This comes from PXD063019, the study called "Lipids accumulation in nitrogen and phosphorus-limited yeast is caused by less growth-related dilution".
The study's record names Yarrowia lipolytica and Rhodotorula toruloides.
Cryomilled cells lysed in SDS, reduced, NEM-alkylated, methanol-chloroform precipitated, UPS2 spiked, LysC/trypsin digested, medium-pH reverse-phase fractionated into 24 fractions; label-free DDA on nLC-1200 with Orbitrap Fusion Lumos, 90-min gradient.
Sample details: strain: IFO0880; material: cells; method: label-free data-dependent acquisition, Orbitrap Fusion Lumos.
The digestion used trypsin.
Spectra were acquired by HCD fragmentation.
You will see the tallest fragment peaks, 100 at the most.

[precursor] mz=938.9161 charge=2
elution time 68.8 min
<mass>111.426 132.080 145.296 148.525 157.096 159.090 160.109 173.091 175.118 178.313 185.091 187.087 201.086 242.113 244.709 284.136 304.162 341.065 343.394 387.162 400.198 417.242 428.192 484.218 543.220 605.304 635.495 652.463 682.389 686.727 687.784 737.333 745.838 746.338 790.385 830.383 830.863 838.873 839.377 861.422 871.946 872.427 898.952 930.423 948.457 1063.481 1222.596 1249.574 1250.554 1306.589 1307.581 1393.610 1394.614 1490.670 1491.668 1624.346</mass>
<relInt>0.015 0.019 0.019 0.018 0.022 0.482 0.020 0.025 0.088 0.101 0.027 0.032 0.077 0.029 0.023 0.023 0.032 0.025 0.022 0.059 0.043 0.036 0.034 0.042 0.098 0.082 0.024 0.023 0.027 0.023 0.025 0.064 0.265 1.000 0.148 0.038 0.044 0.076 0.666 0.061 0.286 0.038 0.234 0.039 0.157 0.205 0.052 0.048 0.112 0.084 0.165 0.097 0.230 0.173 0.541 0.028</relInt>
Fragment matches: 175.118 = y1 +R | 304.162 = y2 +E | 417.242 = y3 +L | 605.304 = y5 +GM | 790.385 = y7 +GQ | 861.422 = y8 +A | 948.457 = y9 +S | 1063.481 = y10 +D | 1249.574 = y11 +W | 1306.589 = y12 +G | 1393.610 = y13 +S | 1490.670 = y14 +P | 745.838 = y14^2 | 838.873 = y15^2 +W | 201.086 = b2 +AE | 387.162 = b3 +W | 484.218 = b4 +P | 737.333 = y14-17^2 | 173.091 = a2 | 242.113 = int. PSG | 428.192 = int. WPSG | 543.220 = int. PSGWD | 159.090 = Imm-W
Peptide candidates:
  AEWPSGWDSAGQGMLER (confidence 99%)
Molecular formula: C81H117N23O27S; Calculated mass: 1875.8210 Da; Intensity explained: 38%; Bond coverage: 13 of 16; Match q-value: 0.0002